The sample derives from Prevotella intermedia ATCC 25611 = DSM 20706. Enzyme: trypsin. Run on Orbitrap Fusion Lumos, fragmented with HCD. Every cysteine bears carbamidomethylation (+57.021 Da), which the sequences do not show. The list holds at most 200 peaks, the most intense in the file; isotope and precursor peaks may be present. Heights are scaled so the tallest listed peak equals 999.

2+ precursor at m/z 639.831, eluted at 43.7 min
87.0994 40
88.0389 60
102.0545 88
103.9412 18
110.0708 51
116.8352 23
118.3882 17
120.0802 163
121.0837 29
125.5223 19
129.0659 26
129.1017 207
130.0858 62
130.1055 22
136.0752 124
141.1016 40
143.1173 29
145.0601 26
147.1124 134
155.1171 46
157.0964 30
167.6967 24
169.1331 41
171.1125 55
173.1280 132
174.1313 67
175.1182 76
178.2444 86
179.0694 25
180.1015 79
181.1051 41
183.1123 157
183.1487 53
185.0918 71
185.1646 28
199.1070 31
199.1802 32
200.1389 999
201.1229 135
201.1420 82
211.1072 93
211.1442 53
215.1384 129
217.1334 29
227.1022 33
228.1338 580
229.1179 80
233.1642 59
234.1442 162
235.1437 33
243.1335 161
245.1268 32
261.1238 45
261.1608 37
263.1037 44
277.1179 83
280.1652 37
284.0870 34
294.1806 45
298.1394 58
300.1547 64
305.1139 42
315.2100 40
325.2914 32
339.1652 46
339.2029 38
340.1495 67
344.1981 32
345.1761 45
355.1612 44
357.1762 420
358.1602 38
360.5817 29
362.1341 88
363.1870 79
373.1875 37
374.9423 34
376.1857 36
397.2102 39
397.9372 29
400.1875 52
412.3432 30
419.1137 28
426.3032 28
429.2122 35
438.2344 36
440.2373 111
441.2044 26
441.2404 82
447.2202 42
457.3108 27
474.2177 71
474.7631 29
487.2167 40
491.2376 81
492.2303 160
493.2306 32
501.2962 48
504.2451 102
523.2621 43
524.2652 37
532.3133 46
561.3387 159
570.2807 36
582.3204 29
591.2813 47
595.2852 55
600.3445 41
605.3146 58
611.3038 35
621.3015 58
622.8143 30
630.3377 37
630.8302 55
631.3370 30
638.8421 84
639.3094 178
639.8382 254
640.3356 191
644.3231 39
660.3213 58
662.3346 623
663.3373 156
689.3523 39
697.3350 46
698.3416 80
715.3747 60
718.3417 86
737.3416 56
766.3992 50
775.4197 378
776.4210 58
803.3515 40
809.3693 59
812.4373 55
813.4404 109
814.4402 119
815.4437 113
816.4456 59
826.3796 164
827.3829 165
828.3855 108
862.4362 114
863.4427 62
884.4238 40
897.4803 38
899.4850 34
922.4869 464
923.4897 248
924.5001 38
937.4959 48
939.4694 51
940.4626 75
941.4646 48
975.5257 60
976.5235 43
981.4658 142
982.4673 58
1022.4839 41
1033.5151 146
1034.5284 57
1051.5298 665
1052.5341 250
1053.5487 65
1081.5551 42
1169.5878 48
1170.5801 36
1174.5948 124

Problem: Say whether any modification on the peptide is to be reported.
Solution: No, none to report.

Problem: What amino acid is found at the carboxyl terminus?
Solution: K, that is, lysine.

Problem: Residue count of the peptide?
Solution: Residues: 11.

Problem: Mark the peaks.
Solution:
- y1 +K, 147.1124
- y2 +S, 234.1442
- y3 +E, 363.1870
- y4 +E, 492.2303
- y5 +L, 605.3146
- y6 +G, 662.3346
- y7 +I, 775.4197
- y8 +F, 922.4869
- y9 +E, 1051.5298
- b2 +NL, 228.1338
- b3 +E, 357.1762
- b4 +F, 504.2451
- y1-H2O, 129.1017
- y1-NH3, 130.0858
- y3-H2O, 345.1761
- y4-H2O, 474.2177
- y6-H2O, 644.3231
- y9-H2O, 1033.5151
- b2-NH3, 211.1072
- b3-H2O, 339.1652
- b3-NH3, 340.1495
- b4-NH3, 487.2167
- a2, 200.1389
- parent-H2O 2+, 630.8302
- internal-IG-CO, 143.1173
- internal-IG, 171.1125
- internal-LE-CO, 215.1384
- internal-FI-CO, 233.1642
- internal-LE, 243.1335
- internal-FI, 261.1608
- internal-EF, 277.1179
- internal-GLE, 300.1547
- internal-EFIG, 447.2202
- imm(E), 102.0545
- imm(F), 120.0802
- imm(F) isotope, 121.0837
- y1-H2O isotope, 130.1055
- a2 isotope, 201.1420
- y4 isotope, 493.2306
- parent-H2O 2+ isotope, 631.3370
- y6 isotope, 663.3373
- y7 isotope, 776.4210
- y8 isotope, 923.4897
- y8 2nd isotope, 924.5001
- y9 isotope, 1052.5341

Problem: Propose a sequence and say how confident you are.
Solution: NLEFIGLEESK - very strong, 99%

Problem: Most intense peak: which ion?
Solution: m/z 200.1389 is due to a2, that is, the first 2 residues (NL), charge 1+, minus CO.